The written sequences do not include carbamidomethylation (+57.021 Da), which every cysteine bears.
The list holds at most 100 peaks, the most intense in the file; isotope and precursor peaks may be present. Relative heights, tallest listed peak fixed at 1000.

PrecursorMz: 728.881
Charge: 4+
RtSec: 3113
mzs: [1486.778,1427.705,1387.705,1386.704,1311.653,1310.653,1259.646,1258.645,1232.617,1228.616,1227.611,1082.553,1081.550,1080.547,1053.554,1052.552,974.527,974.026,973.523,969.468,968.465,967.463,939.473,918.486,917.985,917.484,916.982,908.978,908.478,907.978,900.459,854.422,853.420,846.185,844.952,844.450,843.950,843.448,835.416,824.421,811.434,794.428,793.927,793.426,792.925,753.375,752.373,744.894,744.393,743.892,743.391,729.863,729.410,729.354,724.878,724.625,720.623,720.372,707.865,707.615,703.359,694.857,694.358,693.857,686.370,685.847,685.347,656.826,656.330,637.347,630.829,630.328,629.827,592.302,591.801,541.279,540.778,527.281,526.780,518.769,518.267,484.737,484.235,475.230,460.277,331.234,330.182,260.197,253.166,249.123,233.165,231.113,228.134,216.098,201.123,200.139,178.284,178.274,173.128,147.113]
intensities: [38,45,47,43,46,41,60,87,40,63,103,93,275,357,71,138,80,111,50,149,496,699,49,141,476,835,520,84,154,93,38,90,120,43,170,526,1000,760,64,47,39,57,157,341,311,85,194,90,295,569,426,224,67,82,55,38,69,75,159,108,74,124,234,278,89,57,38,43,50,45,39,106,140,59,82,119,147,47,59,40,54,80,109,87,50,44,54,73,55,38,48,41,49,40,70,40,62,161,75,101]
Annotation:
147.11 → y1 +K
260.20 → y2 +L
331.23 → y3 +A
460.28 → y4 +E
686.37 → y6 +PE
1258.65 → y11
629.83 → y11(2+)
1386.70 → y12 +Q
693.86 → y12(2+)
743.39 → y13(2+) +V
792.93 → y14(2+) +V
843.45 → y15(2+) +T
916.98 → y16(2+) +F
973.52 → y17(2+) +L
637.35 → b5
752.37 → b6 +D
853.42 → b7 +T
967.46 → b8 +N
484.24 → b8(2+)
1080.55 → b9 +L
540.78 → b9(2+)
1227.61 → b10 +F
685.35 → y12-NH3(2+)
907.98 → y16-H2O(2+)
253.17 → b2-NH3
835.42 → b7-H2O
475.23 → b8-H2O(2+)
1310.65 → b11-H2O
939.47 → a8
1052.55 → a9
724.63 → prec-NH3(4+)
173.13 → TV-CO internal
200.14 → NL-CO internal
201.12 → TV internal
216.10 → TN internal
228.13 → NL internal
231.11 → FT-H2O internal
249.12 → FT internal
484.74 → b8(2+) M+1
541.28 → b9(2+) M+1
630.33 → y11(2+) M+1
630.83 → y11(2+) M+2
685.85 → y12-NH3(2+) M+1
694.36 → y12(2+) M+1
694.86 → y12(2+) M+2
724.88 → prec-NH3(4+) M+1
743.89 → y13(2+) M+1
744.39 → y13(2+) M+2
744.89 → y13(2+) M+3
753.38 → b6 M+1
793.43 → y14(2+) M+1
793.93 → y14(2+) M+2
794.43 → y14(2+) M+3
843.95 → y15(2+) M+1
844.45 → y15(2+) M+2
844.95 → y15(2+) M+3
854.42 → b7 M+1
908.48 → y16-H2O(2+) M+1
908.98 → y16-H2O(2+) M+2
917.48 → y16(2+) M+1
917.99 → y16(2+) M+2
918.49 → y16(2+) M+3
968.47 → b8 M+1
969.47 → b8 M+2
974.03 → y17(2+) M+1
974.53 → y17(2+) M+2
1053.55 → a9 M+1
1081.55 → b9 M+1
1082.55 → b9 M+2
1228.62 → b10 M+1
1259.65 → y11 M+1
1311.65 → b11-H2O M+1
1387.71 → y12 M+1
Assignment: LRFGYDTNLFTVVQGEMRVPEEALK
Estimated confidence: confident
PTMs: none
Theoretical neutral mass: 2911.4902 Da
Share of listed intensity explained: 87%
Bonds covered: 15 of 24
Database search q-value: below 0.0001
Protein's organism: Homo sapiens
Precursor neutral mass: 2911.495 Da
Stretches of unproven order: L1-Y5, G15-V19, P20-E21

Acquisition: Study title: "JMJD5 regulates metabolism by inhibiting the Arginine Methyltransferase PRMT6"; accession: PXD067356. The study's record names Homo sapiens and Mus musculus. Recorded for this sample: genotype: JMJD5 catalytically dead mutant. Digestion enzyme: trypsin. The fragmentation method was HCD, and the measurements were made on Orbitrap Fusion Lumos.